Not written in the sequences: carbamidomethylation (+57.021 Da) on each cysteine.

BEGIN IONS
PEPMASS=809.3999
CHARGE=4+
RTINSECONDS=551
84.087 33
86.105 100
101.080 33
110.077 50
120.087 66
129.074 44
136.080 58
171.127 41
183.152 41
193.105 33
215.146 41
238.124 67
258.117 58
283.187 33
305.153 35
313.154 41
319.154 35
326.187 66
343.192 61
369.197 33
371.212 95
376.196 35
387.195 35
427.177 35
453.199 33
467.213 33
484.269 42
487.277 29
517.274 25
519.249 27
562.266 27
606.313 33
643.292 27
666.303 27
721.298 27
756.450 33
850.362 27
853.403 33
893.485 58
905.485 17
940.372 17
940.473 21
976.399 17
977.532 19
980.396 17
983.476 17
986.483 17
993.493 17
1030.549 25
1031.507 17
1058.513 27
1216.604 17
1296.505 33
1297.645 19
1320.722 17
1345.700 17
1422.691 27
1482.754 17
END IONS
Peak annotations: 519.249 b5-H2O, 756.450 y6, 893.485 y7, 1030.549 y8, 1216.604 y9, 1345.700 y10, 1482.754 y11
Rank 1: DLPPNTNFAGAIPAMEIHEWHHFLAHLR
Confidence in the match: 0.60
Next best: anything else (prob. 0.40)

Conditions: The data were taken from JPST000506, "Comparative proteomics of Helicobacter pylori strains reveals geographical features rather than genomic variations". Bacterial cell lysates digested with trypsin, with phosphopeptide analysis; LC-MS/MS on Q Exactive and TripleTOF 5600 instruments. Sample conditions: organism: Helicobacter pylori. Protease: trypsin.